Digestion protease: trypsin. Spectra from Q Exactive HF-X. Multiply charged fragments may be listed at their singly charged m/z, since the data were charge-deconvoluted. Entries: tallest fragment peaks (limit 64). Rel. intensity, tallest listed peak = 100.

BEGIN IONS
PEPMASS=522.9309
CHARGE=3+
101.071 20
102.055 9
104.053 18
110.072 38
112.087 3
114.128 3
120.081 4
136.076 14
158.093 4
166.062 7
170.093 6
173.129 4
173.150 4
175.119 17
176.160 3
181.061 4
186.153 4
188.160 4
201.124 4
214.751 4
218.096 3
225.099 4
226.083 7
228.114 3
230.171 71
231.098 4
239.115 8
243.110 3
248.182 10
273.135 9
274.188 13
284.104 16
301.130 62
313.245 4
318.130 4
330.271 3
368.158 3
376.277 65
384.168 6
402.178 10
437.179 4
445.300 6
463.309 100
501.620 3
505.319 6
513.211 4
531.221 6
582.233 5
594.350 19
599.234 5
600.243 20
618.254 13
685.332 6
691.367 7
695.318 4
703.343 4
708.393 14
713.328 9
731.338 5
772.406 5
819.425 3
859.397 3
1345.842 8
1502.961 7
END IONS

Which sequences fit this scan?
YHTESLQNMSK[+229.1629], 0.99

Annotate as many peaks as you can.
101.071 Imm-Q, 102.055 Imm-E, 104.053 Imm-M, 110.072 Imm-H, 136.076 Imm-Y, 173.129 int SL-CO, 201.124 int SL, 230.171 intact tag, 231.098 int TE, 239.115 int HT, 243.110 int QN, 273.135 a2, 301.130 b2, 318.130 int TES, 368.158 int HTE, 376.277 y1, 384.168 b3-H2O, 402.178 b3, 445.300 y2-H2O, 463.309 y2, 513.211 b4-H2O, 531.221 b4, 594.350 y3, 600.243 b5-H2O, 618.254 b5, 691.367 y4-NH3, 703.343 a6, 708.393 y4, 713.328 b6-H2O, 731.338 b6, 819.425 y5-NH3, 859.397 b7

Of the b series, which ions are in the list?
b2, b3, b4, b5, b6 and b7.

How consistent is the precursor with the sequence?
-0.1 ppm, based on a calculated m/z of 522.9310.

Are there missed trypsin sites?
Missed sites: 0.

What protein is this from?
Protein HEXIM1 (HEXIM1, O94992), residues 274 to 284.